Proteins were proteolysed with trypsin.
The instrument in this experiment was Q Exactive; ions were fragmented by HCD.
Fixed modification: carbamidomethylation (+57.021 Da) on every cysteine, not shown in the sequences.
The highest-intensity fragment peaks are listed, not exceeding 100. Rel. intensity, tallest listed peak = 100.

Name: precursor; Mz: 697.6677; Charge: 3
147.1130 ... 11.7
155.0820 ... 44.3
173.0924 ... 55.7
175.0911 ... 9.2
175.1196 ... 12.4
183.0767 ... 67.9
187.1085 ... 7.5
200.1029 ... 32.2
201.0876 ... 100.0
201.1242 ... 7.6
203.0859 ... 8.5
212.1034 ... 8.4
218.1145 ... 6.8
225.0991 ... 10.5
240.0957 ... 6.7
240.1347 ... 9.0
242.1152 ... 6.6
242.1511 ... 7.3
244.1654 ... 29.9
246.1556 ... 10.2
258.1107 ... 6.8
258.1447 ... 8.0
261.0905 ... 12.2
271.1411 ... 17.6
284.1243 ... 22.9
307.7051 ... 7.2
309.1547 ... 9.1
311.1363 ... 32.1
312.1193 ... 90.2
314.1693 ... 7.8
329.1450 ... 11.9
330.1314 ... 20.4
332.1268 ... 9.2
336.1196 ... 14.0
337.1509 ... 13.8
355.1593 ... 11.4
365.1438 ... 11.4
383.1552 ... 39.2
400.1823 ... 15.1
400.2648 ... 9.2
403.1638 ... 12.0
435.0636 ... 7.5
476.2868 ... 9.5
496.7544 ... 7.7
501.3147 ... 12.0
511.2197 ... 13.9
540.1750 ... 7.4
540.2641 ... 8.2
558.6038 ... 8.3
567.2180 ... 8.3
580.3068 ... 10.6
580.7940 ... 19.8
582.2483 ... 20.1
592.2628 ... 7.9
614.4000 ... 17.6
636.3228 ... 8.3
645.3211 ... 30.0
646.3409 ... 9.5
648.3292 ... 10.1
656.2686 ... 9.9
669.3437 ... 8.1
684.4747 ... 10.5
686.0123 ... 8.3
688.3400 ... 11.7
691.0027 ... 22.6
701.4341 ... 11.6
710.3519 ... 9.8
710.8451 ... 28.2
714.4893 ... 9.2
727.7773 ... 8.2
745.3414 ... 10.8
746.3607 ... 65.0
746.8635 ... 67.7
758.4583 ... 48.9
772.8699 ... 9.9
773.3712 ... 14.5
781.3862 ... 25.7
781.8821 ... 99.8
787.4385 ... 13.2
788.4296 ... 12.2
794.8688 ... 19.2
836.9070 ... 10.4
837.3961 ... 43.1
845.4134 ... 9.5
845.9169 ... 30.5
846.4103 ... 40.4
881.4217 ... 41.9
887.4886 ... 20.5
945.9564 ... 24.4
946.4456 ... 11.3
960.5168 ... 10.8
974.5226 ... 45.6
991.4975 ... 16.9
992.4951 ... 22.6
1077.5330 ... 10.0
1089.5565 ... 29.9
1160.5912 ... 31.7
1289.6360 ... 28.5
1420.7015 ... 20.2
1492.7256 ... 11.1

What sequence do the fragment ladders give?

Given a precursor m/z of 697.6677 and a charge of 3+, the neutral mass equals 2089.981 Da.

y ladder, read from the C-terminal end, beginning with water plus a proton (19.018):
y1 147.1130: +128.0952 = K
y2 244.1654: +97.0524 = P
y3 400.2648: +156.0994 = R
y4 501.3147: +101.0499 = T
y5 614.4000: +113.0853 = L/I
y6 701.4341: +87.0341 = S
y7 758.4583: +57.0242 = G
y8 887.4886: +129.0303 = E
y9 974.5226: +87.0340 = S
y10 1089.5565: +115.0339 = maybe D
y11 1160.5912: +71.0347 = A
y12 1289.6360: +129.0448 = E
From the last y ion to the intact peptide (MH+): 801.35 = an unread stretch

b ions in order from the N-terminus, measured from a proton (1.007):
b2 201.0876: +200.0803 = a gap, perhaps A + E
b3 330.1314: +129.0438 = E

b 330.1314 plus y 1289.6360 differs from the neutral mass plus two protons by 472.23 = an unread stretch

From these steps alone: <gap 200.0803>E<gap 472.23>EA<gap 115.0339>SEGSLTRPK. Any L could be I.

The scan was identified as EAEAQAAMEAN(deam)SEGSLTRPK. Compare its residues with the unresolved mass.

- EA: calculated 200.080, observed 200.0803
- AQAAM: calculated 472.210, observed 472.23
- N(deam): calculated 115.027, observed 115.0339
Its calculated mass is 2089.959 Da, and the precursor gives 2089.981.

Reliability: very strong, 99%
Peak identities: 147.1130 = y1; 244.1654 = y2; 400.2648 = y3; 501.3147 = y4; 614.4000 = y5; 307.7051 = y5^2; 701.4341 = y6; 758.4583 = y7; 887.4886 = y8; 974.5226 = y9; 1089.5565 = y10; 1160.5912 = y11; 580.7940 = y11^2; 1289.6360 = y12; 645.3211 = y12^2; 1420.7015 = y13; 710.8451 = y13^2; 746.3607 = y14^2; 781.8821 = y15^2; 845.9169 = y16^2; 881.4217 = y17^2; 945.9564 = y18^2; 201.0876 = b2; 330.1314 = b3; 242.1511 = y4-H2O^2; 636.3228 = y12-H2O^2; 772.8699 = y15-H2O^2; 773.3712 = y15-NH3^2; 836.9070 = y16-H2O^2; 837.3961 = y16-NH3^2; 183.0767 = b2-H2O; 312.1193 = b3-H2O; 383.1552 = b4-H2O; 511.2197 = b5-H2O; 582.2483 = b6-H2O; 173.0924 = a2; 175.0911 = internal AM-CO; 200.1029 = internal AQ; 201.1242 = internal SL; 203.0859 = internal AM; 240.1347 = internal GSL-H2O; 258.1447 = internal GSL; 261.0905 = internal ME; 271.1411 = internal AQA; 311.1363 = internal EAQ-H2O; 329.1450 = internal EAQ; 332.1268 = internal AME; 400.1823 = internal AEAQ; 403.1638 = internal AAME; 746.8635 = y14^2+i